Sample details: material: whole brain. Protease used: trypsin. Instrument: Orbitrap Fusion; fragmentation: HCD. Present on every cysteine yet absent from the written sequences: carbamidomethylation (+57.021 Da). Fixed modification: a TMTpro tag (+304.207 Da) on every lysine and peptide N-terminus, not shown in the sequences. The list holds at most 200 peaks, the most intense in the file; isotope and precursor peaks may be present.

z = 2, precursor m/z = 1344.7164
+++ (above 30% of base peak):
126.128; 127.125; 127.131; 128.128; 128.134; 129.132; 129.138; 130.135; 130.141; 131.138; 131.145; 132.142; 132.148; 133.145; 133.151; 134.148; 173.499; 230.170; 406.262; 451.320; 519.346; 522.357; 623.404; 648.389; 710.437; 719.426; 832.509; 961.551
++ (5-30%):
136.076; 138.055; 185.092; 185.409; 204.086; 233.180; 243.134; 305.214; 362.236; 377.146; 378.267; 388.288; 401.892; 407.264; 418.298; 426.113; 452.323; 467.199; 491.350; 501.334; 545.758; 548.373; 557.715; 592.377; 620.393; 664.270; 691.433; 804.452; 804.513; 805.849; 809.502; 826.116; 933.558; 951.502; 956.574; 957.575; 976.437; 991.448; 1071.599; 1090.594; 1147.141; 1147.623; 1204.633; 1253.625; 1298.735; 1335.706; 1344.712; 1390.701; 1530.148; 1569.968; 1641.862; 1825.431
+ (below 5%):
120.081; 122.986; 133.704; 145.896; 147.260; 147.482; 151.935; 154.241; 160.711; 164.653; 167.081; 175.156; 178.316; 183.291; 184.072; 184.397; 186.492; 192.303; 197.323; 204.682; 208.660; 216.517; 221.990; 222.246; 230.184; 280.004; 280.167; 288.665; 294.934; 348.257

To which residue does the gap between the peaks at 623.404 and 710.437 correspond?
The match is serine (S): gap 87.033, residue mass 87.032.

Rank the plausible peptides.
TLEALEEGGGELNDFVSTAK
Confidence: 0.99
Alternatives: none found

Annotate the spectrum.
120.08 (imm(F)) | 126.13 (tag reporter) | 127.13 (tag reporter) | 127.13 (tag reporter) | 128.13 (tag reporter) | 128.13 (tag reporter) | 129.13 (tag reporter) | 129.14 (tag reporter) | 130.14 (tag reporter) | 130.14 (tag reporter) | 131.14 (tag reporter) | 131.15 (tag reporter) | 132.14 (tag reporter) | 132.15 (tag reporter) | 133.15 (tag reporter) | 133.15 (tag reporter) | 134.15 (tag reporter) | 243.13 (int(LE)) | 305.21 (whole tag) | 377.15 (int(NDF)) | 378.27 (a1) | 406.26 (b1) | 407.26 (b1 13C) | 451.32 (y1) | 452.32 (y1 13C) | 491.35 (a2) | 501.33 (b2-H2O) | 519.35 (b2) | 522.36 (y2) | 620.39 (a3) | 623.40 (y3) | 648.39 (b3) | 691.43 (a4) | 710.44 (y4) | 719.43 (b4) | 804.51 (a5) | 809.50 (y5) | 832.51 (b5) | 933.56 (a6) | 956.57 (y6) | 957.58 (y6 13C) | 961.55 (b6) | 1071.60 (y7) | 1090.59 (b7) | 1147.62 (b8) | 1204.63 (b9) | 1298.74 (y9) | 1335.71 (precursor-H2O 2+) | 1344.71 (precursor 2+) | 1390.70 (b11)

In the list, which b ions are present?
b1, b2, b3, b4, b5, b6, b7, b8, b9 and b11.